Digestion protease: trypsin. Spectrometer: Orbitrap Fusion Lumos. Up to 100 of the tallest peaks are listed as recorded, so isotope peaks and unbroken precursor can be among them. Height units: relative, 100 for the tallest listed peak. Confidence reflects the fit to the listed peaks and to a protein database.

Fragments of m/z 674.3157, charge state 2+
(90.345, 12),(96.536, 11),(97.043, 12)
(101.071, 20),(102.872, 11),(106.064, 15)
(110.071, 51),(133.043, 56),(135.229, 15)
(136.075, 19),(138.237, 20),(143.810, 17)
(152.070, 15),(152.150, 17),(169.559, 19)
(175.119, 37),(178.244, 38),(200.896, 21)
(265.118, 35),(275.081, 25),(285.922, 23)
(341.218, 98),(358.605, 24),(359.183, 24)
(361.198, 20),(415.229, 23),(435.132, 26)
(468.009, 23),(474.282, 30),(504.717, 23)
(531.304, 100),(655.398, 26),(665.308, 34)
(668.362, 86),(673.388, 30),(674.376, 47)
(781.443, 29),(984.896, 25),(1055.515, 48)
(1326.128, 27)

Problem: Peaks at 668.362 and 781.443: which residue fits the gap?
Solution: The residue mass of leucine or isoleucine (L/I) is 113.084, which matches the gap of 113.081.

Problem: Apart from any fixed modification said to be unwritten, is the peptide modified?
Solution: Yes. Present: carbamidomethylation on C3.

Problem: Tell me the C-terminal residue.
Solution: R, that is, arginine.

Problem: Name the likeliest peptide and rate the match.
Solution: EYC(cam)NLHGLWR - 99%

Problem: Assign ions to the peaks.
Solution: 110.071: immonium H, 133.043: immonium C(cam), 136.075: immonium Y, 175.119: y1, 265.118: a2, 275.081: int. C(cam)N, 361.198: y2, 435.132: b3-H2O, 474.282: y3, 531.304: y4, 665.308: parent-H2O++, 668.362: y5, 781.443: y6, 1055.515: y8

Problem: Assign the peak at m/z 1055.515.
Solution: m/z 1055.515 is due to y8, that is, the last 8 residues (CNLHGLWR), charge 1+.

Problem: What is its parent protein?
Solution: DNA topoisomerase II (CTI16_01400, A0A2G8I2W5), residues 111 to 120; it is shared, with other genes numbering 4.

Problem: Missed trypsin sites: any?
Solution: No, none.

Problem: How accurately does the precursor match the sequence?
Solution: The m/z calculates to 674.3168, so the error is -1.6 ppm.